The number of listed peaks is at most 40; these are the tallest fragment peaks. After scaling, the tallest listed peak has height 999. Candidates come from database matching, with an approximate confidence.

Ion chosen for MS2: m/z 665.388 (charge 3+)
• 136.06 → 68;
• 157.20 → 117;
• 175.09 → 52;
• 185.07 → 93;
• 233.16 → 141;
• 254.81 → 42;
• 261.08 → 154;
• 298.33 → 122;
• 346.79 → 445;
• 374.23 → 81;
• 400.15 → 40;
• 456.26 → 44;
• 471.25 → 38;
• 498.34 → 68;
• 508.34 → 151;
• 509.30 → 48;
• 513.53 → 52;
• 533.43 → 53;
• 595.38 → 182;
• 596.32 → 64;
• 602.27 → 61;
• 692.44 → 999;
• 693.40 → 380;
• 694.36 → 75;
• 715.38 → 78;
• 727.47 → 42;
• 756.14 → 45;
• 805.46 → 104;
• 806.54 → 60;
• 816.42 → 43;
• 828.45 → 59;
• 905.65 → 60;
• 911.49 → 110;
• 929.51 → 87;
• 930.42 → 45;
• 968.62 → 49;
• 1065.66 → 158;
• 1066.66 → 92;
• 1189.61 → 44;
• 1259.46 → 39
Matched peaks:
| m/z | ion |
|---|---|
| 136.06 | Imm-Y |
| 157.20 | a2 or y1-H2O |
| 175.09 | y1 |
| 185.07 | b2 |
| 298.33 | y5 2+ |
| 346.79 | y6 2+ |
| 400.15 | b4 |
| 456.26 | b9-H2O 2+ |
| 471.25 | b5 |
| 498.34 | y4 |
| 533.43 | y9 2+ |
| 595.38 | y5 |
| 596.32 | y5 M+1 |
| 602.27 | b6 |
| 692.44 | y6 |
| 693.40 | y6 M+1 |
| 715.38 | b7 |
| 805.46 | y7 |
| 806.54 | y7 M+1 |
| 828.45 | b8 |
| 905.65 | y16 2+ |
| 911.49 | b9-H2O |
| 929.51 | b9 |
| 930.42 | b9 M+1 |
| 968.62 | y8 |
| 1065.66 | y9 |
| 1066.66 | y9 M+1 |
| 1189.61 | b11 |
Proposed sequence: ALSQAMLLTPYLPPPLLR, 99%
Formula: C94H156N22O23S
Calculated monoisotopic mass: 1993.1434 Da
Cleavages seen: 13 of 17
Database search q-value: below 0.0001
Protein match: LETM1 domain-containing protein 1 (Letmd1, Q924L1)
Location: 256-273
Species: Mus musculus
Neutral mass: 1993.142 Da
Order taken from the database: A1-L2, S3-Q4, P15-L17

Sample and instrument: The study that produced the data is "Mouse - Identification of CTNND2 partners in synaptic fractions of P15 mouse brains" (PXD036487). The material is from Mus musculus. Digestion was done with trypsin. Instrument: Orbitrap Fusion; fragmentation: HCD. Low-resolution MS/MS; allow 0.5 m/z on fragment masses.